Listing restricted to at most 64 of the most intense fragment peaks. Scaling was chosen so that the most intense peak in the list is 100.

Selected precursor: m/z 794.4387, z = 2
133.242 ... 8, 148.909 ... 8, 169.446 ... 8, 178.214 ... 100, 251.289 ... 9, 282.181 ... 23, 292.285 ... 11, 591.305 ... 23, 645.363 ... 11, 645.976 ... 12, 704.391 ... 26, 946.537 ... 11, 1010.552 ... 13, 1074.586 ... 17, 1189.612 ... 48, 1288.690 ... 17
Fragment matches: [(591.305, "y5"), (704.391, "y6"), (946.537, "y7"), (1074.586, "y8"), (1189.612, "y9"), (1288.690, "y10"), (282.181, "b3-18")]
ID: LSVVDQK[GG]LSSEIR
Estimated probability: 99%
Modifications: a diglycine remnant of ubiquitin on K7 | Monoisotopic mass: 1586.8628 Da | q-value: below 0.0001 | Source protein: Something about silencing protein 10 (UTP3, Q9NQZ2) | Location: 311-323 | Observed mass: 1586.863 Da | Order taken from the database: L1-V3, S9-R13

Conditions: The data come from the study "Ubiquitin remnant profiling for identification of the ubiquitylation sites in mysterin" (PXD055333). The specimen is from Homo sapiens. The sample: strain: HEK293T; material: cells; genotype: mysterin RZ finger mutant (H4509A) overexpression; extract: K-ε-GG ubiquitin remnant peptide enrichment. Protease for the digest: trypsin. MS2 spectra: HCD, acquired on Orbitrap Fusion Lumos.